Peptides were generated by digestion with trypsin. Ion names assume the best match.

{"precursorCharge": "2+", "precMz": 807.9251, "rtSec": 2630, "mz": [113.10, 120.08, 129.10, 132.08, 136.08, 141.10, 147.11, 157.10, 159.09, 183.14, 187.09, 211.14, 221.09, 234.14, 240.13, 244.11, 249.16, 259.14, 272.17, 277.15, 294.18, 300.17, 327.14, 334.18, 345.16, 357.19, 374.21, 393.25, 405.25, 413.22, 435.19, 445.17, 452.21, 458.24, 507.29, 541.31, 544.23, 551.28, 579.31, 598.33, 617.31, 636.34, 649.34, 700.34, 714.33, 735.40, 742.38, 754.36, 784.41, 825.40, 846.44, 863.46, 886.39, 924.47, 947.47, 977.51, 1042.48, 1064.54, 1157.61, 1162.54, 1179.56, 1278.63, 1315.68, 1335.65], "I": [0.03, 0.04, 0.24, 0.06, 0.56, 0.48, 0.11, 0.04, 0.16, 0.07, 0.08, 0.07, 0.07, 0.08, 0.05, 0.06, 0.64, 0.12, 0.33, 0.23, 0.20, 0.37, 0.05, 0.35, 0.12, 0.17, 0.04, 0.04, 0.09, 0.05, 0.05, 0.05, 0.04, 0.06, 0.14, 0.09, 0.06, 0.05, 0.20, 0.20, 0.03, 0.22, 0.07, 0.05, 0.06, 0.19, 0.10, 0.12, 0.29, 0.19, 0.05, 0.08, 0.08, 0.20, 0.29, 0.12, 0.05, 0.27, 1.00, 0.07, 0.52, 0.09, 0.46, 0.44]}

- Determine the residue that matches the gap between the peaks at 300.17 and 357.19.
  Subtraction gives 57.02, which matches the residue mass of glycine (G) (57.02).

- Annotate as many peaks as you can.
  * 147.11 = y(1)
* 234.14 = y(2)
* 541.31 = y(5)
* 598.33 = y(6)
* 784.41 = y(7)
* 947.47 = y(8)
* 1157.61 = y(10)
* 579.31 = y(10)++
* 1315.68 = y(12)
* 300.17 = b(2)
* 357.19 = b(3)
* 458.24 = b(4)
* 129.10 = y(1)-H2O
* 649.34 = y(12)-H2O++
* 742.38 = y(13)-H2O++
* 272.17 = a(2)
* 211.14 = PL internal
* 244.11 = WG internal
* 249.16 = LY-CO internal
* 277.15 = LY internal
* 327.14 = WGT-H2O internal
* 345.16 = WGT internal
* 374.21 = PLY internal
* 544.23 = YWGH internal
* 617.31 = PLYWG internal
* 754.36 = PLYWGH internal
* 136.08 = immonium Y

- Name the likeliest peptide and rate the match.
  IWGTPLYWGHAVSK
How sure: 99%

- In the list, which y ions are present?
  y1, y2, y5, y6, y7, y8, y10 and y12.

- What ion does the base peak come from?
  Peak at m/z 1157.61, assigned y(10): the last 10 residues (PLYWGHAVSK), charge 1+.

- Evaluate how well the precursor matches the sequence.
  That is an error of +0.1 ppm, since the calculated m/z is 807.9250.

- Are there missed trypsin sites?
  None present.